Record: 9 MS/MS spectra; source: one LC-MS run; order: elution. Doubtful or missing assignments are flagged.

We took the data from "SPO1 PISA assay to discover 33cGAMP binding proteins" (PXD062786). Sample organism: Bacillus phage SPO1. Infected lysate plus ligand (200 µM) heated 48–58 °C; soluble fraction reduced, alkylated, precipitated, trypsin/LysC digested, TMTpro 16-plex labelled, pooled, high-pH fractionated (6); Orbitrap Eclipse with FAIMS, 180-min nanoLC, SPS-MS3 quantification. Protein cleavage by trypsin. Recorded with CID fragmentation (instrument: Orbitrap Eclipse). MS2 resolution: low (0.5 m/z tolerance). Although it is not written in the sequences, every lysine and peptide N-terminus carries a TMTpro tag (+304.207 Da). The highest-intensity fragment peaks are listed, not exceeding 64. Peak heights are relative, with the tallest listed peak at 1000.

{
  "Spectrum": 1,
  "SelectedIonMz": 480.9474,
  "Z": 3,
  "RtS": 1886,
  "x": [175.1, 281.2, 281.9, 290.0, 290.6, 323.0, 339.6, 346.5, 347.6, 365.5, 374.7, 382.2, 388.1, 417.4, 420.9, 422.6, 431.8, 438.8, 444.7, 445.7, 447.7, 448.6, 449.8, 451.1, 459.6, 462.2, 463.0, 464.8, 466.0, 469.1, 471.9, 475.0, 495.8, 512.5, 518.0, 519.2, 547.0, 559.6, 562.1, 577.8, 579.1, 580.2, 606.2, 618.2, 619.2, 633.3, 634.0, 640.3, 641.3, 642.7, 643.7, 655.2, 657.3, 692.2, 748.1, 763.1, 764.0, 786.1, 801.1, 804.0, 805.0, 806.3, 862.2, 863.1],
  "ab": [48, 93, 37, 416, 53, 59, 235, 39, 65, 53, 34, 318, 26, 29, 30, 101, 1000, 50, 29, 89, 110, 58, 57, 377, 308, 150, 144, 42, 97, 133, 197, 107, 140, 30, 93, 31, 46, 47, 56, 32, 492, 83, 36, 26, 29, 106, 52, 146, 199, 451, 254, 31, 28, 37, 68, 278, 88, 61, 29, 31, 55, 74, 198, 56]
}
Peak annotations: 451.1 is y1, 579.1 is y2, 290.0 is y2^2, 339.6 is y3^2, 806.3 is y5, 692.2 is b4, 346.5 is b4^2, 763.1 is b5, 382.2 is b5^2, 862.2 is b6, 431.8 is b6^2, 495.8 is b7^2, 562.1 is y2-17, 422.6 is b6-18^2, 475.0 is precursor-18^3, 580.2 is y2 13C, 764.0 is b5 13C, 863.1 is b6 13C
Candidates, best first:
1. SENGAVQK, probability 45%
2. GTNDAVQK, probability 25%

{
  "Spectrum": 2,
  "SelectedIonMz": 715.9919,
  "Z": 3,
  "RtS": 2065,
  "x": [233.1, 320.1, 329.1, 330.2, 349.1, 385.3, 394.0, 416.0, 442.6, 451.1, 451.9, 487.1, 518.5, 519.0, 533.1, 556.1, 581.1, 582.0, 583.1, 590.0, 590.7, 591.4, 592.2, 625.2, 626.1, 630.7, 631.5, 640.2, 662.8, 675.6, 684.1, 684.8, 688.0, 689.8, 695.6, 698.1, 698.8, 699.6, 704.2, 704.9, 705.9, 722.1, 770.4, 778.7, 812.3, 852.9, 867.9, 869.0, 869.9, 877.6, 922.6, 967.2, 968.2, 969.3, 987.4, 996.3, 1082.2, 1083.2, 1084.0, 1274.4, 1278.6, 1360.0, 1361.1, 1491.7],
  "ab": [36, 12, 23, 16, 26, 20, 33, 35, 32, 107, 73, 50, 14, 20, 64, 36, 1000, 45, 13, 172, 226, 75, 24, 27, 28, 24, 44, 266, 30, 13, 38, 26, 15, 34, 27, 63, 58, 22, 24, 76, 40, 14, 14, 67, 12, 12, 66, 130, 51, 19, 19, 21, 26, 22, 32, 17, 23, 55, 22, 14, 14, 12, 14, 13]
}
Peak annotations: 704.9 is y6, 867.9 is y7, 967.2 is y8, 1082.2 is y9, 556.1 is b2, 329.1 is b3^2, 451.1 is b5^2, 590.0 is b7^2, 581.1 is b7-18^2, 630.7 is b8-18^2, 640.2 is b3-17 or b8^2, 705.9 is y6 13C
Candidates, best first:
1. NHTEDYDVYNSEAER, probability 95%

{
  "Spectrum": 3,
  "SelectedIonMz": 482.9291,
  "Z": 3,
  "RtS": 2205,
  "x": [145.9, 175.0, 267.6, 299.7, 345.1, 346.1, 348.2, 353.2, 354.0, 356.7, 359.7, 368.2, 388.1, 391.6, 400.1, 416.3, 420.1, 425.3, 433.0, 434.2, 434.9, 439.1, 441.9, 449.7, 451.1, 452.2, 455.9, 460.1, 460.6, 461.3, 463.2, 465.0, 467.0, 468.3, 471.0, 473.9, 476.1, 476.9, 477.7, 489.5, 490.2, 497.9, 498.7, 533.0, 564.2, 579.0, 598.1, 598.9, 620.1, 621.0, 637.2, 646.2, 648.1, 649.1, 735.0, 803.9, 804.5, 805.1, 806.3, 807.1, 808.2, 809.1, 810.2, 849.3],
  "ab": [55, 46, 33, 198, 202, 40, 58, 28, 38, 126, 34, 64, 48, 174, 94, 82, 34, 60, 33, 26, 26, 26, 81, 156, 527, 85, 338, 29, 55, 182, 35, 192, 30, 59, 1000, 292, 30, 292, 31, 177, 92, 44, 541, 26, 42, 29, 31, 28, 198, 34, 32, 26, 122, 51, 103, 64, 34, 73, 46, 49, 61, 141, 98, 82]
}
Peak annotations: 451.1 is y1, 598.1 is y2, 299.7 is y2^2, 356.7 is y3^2, 400.1 is y4^2, 420.1 is b1, 648.1 is b3, 735.0 is b4, 849.3 is b5, 498.7 is b6^2, 416.3 is b5-18^2, 489.5 is b6-18^2, 620.1 is a3, 476.9 is precursor-18^3, 452.2 is y1 13C, 649.1 is b3 13C
Candidates, best first:
1. DIDSNM[Oxidation]K, probability 85%

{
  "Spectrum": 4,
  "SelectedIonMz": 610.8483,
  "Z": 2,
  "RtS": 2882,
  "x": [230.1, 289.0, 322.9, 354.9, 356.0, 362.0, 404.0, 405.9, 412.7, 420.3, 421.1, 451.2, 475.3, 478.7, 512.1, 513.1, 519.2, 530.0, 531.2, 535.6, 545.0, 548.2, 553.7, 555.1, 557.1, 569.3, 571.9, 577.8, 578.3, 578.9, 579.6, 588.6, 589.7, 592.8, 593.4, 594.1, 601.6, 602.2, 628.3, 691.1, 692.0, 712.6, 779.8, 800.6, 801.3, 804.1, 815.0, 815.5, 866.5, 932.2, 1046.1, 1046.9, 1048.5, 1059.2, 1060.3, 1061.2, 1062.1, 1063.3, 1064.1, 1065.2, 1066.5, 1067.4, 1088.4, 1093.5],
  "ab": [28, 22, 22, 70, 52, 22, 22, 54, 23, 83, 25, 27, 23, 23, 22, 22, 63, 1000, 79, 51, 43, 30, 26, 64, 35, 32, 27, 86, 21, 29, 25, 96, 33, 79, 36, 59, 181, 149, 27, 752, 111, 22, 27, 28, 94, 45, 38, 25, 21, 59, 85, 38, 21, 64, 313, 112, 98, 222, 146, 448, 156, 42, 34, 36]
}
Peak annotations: 289.0 is y2, 530.0 is y4, 405.9 is b1, 519.2 is b2, 691.1 is b4, 804.1 is b5, 932.2 is b6, 513.1 is y4-17, 548.2 is a3, 601.6 is precursor-18^2, 531.2 is y4 13C, 692.0 is b4 13C
Candidates, best first:
1. TIGDLQNR, probability 75%

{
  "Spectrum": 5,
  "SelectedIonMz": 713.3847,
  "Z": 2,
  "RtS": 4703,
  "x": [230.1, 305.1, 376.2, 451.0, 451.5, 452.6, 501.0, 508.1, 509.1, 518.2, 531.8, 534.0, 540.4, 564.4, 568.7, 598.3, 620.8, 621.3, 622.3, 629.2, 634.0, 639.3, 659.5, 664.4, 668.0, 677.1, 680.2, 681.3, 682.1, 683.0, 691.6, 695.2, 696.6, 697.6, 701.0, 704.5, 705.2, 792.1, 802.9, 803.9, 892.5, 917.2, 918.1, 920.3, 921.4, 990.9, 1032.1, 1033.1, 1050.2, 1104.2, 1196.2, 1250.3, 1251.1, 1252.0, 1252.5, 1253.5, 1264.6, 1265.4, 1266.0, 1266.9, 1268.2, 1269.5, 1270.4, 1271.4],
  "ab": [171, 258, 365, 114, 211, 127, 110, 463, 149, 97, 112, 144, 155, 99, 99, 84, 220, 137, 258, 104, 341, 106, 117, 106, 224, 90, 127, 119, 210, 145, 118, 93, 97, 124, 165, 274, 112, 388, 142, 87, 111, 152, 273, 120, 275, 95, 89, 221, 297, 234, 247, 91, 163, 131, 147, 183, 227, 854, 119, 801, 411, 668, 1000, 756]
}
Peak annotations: 792.1 is y8, 921.4 is y9, 1050.2 is y10, 376.2 is b1, 634.0 is b3, 705.2 is b4, 920.3 is b7, 1104.2 is b9, 677.1 is a4, 1033.1 is b8 or y10-17
Candidates, best first:
1. AEEAGSAIAFR, probability 90%

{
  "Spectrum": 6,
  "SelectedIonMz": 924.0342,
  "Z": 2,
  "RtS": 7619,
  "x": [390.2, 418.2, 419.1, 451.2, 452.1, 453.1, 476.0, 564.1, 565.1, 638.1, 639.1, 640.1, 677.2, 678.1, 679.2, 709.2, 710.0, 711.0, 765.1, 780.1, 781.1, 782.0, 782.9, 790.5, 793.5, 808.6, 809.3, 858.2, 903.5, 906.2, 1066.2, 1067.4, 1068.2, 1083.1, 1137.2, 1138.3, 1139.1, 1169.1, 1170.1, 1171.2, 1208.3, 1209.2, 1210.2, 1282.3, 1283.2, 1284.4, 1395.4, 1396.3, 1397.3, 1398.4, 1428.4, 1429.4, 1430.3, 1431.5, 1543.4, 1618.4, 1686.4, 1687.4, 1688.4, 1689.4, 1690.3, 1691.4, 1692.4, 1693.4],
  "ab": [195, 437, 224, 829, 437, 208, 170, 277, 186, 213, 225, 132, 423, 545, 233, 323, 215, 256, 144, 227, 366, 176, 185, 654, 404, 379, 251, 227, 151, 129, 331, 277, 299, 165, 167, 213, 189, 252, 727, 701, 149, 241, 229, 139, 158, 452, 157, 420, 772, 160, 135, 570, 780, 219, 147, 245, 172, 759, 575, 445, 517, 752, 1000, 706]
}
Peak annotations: none made
Candidates, best first: unknown

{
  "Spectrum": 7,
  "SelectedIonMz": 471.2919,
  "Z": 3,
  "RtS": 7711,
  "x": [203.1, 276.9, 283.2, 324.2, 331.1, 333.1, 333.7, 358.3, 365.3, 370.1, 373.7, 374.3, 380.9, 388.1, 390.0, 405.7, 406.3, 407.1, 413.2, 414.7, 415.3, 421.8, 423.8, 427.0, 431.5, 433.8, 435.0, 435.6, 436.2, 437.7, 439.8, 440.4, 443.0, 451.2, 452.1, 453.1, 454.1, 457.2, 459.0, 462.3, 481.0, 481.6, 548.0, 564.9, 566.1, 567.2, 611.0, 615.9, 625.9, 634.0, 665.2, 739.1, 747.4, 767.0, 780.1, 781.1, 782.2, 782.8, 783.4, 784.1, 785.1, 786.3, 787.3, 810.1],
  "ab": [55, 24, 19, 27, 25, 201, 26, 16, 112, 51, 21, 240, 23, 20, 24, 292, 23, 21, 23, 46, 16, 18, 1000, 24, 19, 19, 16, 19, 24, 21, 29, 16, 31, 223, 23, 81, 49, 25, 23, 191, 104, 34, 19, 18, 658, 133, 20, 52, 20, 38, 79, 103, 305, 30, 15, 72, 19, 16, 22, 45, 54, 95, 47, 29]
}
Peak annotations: 451.2 is y1, 566.1 is y2, 665.2 is y3, 333.1 is y3^2, 747.4 is b4, 374.3 is b4^2, 423.8 is b5^2, 481.0 is b6^2, 365.3 is b4-18^2, 452.1 is y1 13C, 567.2 is y2 13C
Candidates, best first:
1. LESLVDK, probability 35%

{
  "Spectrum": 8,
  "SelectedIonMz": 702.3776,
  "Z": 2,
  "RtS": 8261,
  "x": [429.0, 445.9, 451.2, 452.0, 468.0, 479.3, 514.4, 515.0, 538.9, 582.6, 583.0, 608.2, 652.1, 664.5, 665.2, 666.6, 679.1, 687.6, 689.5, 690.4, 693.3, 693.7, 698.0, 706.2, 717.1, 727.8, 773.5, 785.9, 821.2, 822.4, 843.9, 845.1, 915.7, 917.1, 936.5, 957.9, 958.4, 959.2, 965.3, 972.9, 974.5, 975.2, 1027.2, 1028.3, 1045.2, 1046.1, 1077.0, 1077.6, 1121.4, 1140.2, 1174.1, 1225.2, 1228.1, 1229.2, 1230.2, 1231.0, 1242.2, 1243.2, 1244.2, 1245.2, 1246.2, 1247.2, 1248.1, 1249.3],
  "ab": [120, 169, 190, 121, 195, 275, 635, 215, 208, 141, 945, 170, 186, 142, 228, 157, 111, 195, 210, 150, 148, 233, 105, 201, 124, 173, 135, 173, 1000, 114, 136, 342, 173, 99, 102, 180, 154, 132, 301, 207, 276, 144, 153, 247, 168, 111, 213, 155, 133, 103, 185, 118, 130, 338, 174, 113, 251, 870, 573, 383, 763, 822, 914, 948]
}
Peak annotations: 445.9 is y4, 706.2 is y6, 821.2 is y7, 468.0 is b1, 583.0 is b2, 698.0 is b3, 845.1 is b4, 1045.2 is b6, 429.0 is y4-17, 1027.2 is b6-18, 693.3 is precursor-18^2, 822.4 is y7 13C, 1046.1 is b6 13C
Candidates, best first:
1. YDDFISLAR, probability 85%

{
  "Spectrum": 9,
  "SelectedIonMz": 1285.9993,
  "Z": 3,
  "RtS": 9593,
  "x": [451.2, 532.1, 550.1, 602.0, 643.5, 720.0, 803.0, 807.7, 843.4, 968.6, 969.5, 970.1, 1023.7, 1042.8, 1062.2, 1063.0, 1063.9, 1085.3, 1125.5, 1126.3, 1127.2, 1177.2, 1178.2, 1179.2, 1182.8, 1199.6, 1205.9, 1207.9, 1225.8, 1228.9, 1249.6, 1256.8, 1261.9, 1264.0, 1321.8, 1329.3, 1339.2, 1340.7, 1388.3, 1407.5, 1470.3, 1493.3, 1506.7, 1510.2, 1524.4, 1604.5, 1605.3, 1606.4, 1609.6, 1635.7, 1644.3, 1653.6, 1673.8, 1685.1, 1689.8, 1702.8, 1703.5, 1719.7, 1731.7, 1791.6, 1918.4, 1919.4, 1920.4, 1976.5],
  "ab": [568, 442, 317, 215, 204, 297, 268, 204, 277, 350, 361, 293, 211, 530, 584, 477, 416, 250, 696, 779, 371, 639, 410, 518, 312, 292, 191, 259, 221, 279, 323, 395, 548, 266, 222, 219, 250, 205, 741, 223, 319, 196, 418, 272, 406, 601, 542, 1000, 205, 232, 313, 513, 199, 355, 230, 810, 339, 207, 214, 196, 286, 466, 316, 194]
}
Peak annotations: none made
Candidates, best first: unidentified